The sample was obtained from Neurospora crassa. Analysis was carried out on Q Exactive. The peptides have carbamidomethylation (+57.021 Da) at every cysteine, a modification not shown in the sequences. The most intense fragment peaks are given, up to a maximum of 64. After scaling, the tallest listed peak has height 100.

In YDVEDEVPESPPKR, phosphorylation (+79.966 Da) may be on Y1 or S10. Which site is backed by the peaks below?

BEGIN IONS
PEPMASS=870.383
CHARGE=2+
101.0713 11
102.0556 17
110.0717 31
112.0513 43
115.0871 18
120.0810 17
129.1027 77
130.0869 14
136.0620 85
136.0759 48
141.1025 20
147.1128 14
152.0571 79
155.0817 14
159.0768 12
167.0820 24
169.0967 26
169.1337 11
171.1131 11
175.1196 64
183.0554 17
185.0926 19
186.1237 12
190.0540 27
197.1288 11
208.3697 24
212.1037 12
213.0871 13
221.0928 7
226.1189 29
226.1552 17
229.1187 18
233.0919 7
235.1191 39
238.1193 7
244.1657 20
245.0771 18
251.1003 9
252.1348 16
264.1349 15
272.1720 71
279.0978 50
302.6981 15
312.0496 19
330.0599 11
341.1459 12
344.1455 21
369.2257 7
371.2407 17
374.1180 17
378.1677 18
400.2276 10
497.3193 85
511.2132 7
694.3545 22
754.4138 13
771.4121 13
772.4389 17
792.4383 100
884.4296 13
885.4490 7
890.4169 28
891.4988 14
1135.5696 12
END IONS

Fits S10, not Y1: b2 at 279.0978, b3 at 378.1677 and y7 at 890.4169. The peptide is YDVEDEVPES(+79.97)PPKR; the site is S10.

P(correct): 99%
Fragment ions: 792.4383 is y7-H3PO4; 497.3193 is y4; 175.1196 is y1; 279.0978 is b2; 136.0759 is imm(Y); 890.4169 is y7; 344.1455 is int(DVE); 378.1677 is b3; 102.0556 is imm(E); 374.1180 is int(EDE); 1135.5696 is y10-H3PO4; 251.1003 is a2